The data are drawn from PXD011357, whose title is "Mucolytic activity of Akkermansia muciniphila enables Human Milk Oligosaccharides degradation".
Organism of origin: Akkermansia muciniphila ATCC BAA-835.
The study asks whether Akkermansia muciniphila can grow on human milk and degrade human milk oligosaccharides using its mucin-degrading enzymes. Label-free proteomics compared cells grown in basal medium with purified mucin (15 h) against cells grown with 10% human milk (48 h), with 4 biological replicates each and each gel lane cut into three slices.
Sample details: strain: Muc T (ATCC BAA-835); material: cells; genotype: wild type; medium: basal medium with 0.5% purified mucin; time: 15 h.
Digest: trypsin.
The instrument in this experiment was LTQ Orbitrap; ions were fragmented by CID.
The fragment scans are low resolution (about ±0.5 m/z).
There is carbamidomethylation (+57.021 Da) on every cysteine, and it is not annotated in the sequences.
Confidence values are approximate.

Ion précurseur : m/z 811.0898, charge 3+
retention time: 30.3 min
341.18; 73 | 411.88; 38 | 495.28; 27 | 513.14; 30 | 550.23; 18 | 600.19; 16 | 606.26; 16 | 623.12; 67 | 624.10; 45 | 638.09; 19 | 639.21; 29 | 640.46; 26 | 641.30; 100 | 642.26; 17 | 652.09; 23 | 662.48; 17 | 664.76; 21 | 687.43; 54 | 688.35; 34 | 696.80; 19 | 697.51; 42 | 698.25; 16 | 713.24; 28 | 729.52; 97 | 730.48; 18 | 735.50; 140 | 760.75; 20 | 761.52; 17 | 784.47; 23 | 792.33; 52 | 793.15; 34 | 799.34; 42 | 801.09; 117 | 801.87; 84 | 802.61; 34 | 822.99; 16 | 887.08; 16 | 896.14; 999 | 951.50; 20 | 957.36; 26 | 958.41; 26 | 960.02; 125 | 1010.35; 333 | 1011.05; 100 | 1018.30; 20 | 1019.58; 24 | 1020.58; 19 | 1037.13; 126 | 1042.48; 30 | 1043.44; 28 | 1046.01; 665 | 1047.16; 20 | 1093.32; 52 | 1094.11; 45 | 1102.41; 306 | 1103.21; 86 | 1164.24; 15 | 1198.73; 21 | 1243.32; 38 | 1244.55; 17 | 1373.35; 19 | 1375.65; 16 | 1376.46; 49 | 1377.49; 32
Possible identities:
#1 NLLATQPGTSYSPEVVNKDLER (fairly high, 90%)
PTMs: none
Elemental formula: C105H171N29O37
Matched intensity: 63%
Bond coverage: 5 of 21
Species: Akkermansia muciniphila
Order taken from the database: N1-L2, P7-R22
Marked peaks: 896.14 -> y16++ or b9, 1046.01 -> y19++, 1010.35 -> y18++, 1102.41 -> y20++, 735.50 -> y20+++, 1037.13 -> y19-H2O++, 960.02 -> y17++, 641.30 -> b6, 341.18 -> b3, 623.12 -> b6-H2O, 513.14 -> b5, 642.26 -> b6 13C